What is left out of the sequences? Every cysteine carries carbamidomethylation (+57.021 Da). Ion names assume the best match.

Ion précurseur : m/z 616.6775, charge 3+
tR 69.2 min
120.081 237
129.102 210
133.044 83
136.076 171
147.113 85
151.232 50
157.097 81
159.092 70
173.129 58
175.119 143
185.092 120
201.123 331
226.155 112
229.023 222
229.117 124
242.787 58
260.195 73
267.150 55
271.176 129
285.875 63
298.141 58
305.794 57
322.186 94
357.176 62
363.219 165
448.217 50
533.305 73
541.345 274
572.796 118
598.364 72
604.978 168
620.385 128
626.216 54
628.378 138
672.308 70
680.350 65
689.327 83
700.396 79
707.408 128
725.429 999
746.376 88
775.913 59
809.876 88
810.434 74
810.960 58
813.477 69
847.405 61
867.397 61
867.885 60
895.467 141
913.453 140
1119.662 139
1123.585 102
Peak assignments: y1 +R = 175.12 | y5 = 541.35 | y5(2+) = 271.18 | y6 +S = 628.38 | y7 +P = 725.43 | y7(2+) = 363.22 | y11 = 1119.66 | b2 +DL = 229.12 | b9 = 913.45 | b11 +PI = 1123.59 | y7-18 = 707.41 | b3-18 = 298.14 | a2 = 201.12 | internal-SP-28 = 157.10 | internal-SP = 185.09 | internal-PK = 226.16
Peptide: DLSTSPKPSPIPSPVLGR
Est. probability: 90%
PTMs: none
Molecular formula: C82H138N22O26
Calculated mass: 1847.0153 Da
Precursor error: -2.5 ppm
Bond coverage: 7 of 17
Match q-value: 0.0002
From protein: EH domain-binding protein 1 (EHBP1, Q8NDI1)
Location: 424-441
Taxon: Homo sapiens
Precursor neutral mass: 1847.011 Da

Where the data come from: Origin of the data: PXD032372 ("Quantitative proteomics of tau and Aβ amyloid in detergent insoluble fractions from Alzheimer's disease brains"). The sample was obtained from Homo sapiens. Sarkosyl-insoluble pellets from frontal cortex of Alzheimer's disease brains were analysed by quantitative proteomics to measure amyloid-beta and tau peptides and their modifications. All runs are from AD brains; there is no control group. Conditions of this sample: material: frontal cortex; clinical group: Alzheimer's disease. Proteolytic enzyme: trypsin. Precursors were fragmented using HCD; instrument: Orbitrap Eclipse.